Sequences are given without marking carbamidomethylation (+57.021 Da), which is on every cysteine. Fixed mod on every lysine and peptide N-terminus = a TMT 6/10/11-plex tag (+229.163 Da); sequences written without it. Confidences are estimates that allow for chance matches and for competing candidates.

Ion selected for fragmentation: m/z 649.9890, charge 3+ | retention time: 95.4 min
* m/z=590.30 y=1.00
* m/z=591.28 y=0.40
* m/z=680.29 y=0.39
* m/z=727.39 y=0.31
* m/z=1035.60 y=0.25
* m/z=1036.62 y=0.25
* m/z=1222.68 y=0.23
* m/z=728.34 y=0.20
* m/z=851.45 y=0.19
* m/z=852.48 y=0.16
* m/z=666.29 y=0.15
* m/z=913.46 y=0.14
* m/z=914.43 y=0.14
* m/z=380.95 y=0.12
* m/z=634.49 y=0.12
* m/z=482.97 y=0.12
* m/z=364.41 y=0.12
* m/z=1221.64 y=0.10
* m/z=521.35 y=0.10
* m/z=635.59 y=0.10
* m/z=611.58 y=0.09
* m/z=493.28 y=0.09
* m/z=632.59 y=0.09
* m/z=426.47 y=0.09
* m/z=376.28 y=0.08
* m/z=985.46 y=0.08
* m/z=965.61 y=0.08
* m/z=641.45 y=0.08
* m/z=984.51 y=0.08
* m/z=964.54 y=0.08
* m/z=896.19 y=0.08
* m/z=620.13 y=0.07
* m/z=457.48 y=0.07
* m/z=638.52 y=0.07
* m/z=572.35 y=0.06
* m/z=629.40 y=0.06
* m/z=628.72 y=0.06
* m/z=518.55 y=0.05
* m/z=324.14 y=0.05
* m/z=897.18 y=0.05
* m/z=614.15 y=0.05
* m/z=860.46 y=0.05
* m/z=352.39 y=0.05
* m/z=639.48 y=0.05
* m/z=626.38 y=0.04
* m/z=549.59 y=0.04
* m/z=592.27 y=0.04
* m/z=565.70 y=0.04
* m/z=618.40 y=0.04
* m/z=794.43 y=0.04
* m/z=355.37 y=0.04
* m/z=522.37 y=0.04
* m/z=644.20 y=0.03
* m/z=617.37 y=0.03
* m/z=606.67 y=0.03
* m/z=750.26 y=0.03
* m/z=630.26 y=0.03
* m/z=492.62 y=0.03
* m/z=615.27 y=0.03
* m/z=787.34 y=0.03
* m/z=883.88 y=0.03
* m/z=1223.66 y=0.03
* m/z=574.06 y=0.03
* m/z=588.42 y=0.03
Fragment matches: y5 at 590.30; y5 M+1 at 591.28; b10 2+ at 680.29; y6 at 727.39; b8 at 1035.60; b6 at 851.45; y7 at 913.46; b4 at 634.49; b7 2+ at 482.97; y6 2+ at 364.41; b9 at 1221.64; b3 at 521.35; b9 2+ at 611.58; y4 at 493.28; b6 2+ at 426.47; y8 at 984.51; b7 at 964.54; y7 2+ at 457.48; y5-H2O at 572.35; b8 2+ at 518.55; b5 at 794.43; b3 M+1 at 522.37
Peptide call: GYAICGLAWHPTCGR, probability 0.99
Modifications: only the fixed ones
Chemical formula: C83[13C]4H131N24[15N]O22S2
Monoisotopic mass: 1946.9446 Da
Precursor error: +0.3 ppm
Explained intensity: 57%
Backbone bonds with an ion: 9 of 14
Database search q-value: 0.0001
Protein: WD repeat and HMG-box DNA-binding protein 1 (WDHD1, O75717)
Position in protein: 273-287
Taxon: Homo sapiens

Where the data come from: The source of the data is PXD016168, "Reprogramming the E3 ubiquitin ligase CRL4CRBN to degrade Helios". The sample material stems from Homo sapiens. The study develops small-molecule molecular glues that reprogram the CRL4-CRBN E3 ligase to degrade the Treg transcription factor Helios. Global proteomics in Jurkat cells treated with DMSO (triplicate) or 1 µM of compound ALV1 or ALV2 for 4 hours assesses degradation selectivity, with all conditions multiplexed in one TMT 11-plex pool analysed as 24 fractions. The sample: run type: fraction series; strain: Jurkat; material: cells; health: T-cell acute lymphoblastic leukemia cell line; time: 4 hours; tmt channels: vehicle (DMSO) x3, ALV1 1 µM, ALV2 1 µM; fraction: 8. Protein digestion was performed with trypsin. Precursors were fragmented using CID; instrument: Orbitrap Fusion Lumos. Low-resolution MS/MS; allow 0.5 m/z on fragment masses.